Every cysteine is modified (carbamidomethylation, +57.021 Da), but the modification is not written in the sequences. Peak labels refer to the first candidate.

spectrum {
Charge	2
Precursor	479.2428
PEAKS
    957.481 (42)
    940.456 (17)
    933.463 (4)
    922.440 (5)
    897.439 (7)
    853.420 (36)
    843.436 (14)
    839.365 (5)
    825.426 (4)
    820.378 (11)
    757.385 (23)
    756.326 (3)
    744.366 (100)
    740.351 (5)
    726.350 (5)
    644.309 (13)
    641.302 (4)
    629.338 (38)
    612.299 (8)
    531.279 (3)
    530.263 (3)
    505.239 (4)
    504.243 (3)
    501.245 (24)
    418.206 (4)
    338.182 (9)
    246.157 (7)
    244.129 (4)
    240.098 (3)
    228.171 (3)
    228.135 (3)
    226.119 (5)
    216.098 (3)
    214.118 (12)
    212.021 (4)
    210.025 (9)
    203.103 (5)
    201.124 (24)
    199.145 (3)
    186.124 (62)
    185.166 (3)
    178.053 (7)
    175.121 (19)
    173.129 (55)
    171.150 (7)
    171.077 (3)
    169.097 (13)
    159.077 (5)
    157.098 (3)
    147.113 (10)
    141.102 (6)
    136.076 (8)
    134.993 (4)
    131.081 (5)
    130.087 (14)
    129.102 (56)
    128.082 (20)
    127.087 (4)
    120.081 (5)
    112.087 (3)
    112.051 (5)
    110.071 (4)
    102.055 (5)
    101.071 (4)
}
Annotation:
ion	m/z
y1	175.121
y2	338.182
y3	501.245
y4	629.338
y5	744.366
y6	843.436
b2	214.118
y5-H2O	726.350
y6-H2O	825.426
a2	186.124
precursor	957.481
R-NH3 immonium	112.087
Y immonium	136.076
Match: NVDKYYR
How sure: firm, 99%
Molecular formula: C43H64N12O13; Precursor error: -0.6 ppm; Matched intensity: 42%; Protein: Choline/ethanolaminephosphotransferase 1 (EPT1, P22140); Residues whose order the peaks leave open: none

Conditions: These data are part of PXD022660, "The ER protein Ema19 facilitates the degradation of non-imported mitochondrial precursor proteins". The study covers Chlamydomonas reinhardtii and Saccharomyces cerevisiae. The sample: material: cell lysate; medium: full medium with 2% glucose; extract: GFP-Trap co-immunoprecipitation, on-bead tryptic digest. Protein cleavage by trypsin. Which instrument? Q Exactive HF. The software merged each recognised isotope cluster into one peak at charge 1.